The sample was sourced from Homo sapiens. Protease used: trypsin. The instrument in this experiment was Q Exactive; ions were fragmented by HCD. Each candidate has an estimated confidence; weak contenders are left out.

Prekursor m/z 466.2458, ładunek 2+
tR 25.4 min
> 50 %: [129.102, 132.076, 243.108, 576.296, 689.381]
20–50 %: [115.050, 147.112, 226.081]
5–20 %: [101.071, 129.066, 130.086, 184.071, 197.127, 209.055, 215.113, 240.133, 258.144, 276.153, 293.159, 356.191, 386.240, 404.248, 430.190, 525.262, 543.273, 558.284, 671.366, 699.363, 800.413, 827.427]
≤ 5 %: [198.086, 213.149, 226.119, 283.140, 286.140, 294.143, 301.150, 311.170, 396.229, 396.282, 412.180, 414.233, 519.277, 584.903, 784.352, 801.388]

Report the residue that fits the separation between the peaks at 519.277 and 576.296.
The match is glycine (G): gap 57.019, residue mass 57.021.

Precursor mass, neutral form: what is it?
By the relation M = (m/z − 1.00728) × 2, M is 930.477 Da.

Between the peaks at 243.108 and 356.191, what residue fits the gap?
Subtraction gives 113.083, which matches the residue mass of leucine or isoleucine (L/I) (113.084).

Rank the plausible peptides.
NQIGDKEK, 99%

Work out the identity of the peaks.
immonium Q (101.071); y1-H2O (129.102); y1-NH3 (130.086); y1 (147.112); a2 (215.113); b2-NH3 (226.081); b2 (243.108); y2-H2O (258.144); y2 (276.153); internal IGD (286.140); internal GDK (301.150); b3 (356.191); y3-H2O (386.240); y3 (404.248); internal IGDK (414.233); internal GDKE (430.190); y4 (519.277); y5-H2O (558.284); y5 (576.296); y6-H2O (671.366); y6 (689.381); y7-NH3 (800.413)

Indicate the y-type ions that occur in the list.
y1, y2, y3, y4, y5 and y6.

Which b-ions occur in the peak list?
b2 and b3.